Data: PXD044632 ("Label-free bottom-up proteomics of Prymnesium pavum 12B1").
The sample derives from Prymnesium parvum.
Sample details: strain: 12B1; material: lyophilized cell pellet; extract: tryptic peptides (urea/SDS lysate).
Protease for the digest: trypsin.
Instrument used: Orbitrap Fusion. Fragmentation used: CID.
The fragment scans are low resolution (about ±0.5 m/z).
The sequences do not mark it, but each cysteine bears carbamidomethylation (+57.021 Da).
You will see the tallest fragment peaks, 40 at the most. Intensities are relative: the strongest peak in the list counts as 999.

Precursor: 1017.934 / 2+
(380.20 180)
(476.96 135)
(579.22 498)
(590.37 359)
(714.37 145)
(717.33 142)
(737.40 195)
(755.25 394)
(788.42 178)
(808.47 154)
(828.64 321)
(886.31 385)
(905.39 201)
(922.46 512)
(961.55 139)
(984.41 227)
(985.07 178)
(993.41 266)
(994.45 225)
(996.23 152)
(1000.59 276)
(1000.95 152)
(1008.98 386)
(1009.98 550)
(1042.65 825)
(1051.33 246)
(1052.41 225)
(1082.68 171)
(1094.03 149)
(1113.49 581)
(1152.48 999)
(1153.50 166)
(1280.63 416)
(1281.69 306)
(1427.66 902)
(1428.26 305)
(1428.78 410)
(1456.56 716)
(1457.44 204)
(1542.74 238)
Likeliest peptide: TYDLDFKTENNDGSQCK
Conf.: very high
Not ruled out: none in contention
Modifications: only the fixed ones
Monoisotopic mass: 2033.8636 Da
Intensity explained: 66%
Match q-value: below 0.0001
From protein: phosphopyruvate hydratase (AB1Y20_006690, A0AB34IZ43)
Species: Prymnesium parvum
Neutral mass: 2033.853 Da
Order not shown by the fragments: T1-Y2, N11-D12, G13-K17
Peak identities: b3 (380.20); y5 (579.22); b5-18 (590.37); y12^2 (714.37); b6-18 (737.40); b6 (755.25); y7 (808.47); y14^2 (828.64); y15^2 (886.31); y8-17 (905.39); y8 (922.46); b8 (984.41); prec-18^2 (1008.98); y9 (1051.33); b9 (1113.49); y10 (1152.48); y10 iso1 (1153.50); y11 (1280.63); y11 iso1 (1281.69); y12 (1427.66); b12 (1456.56); b12 iso1 (1457.44); y13 (1542.74)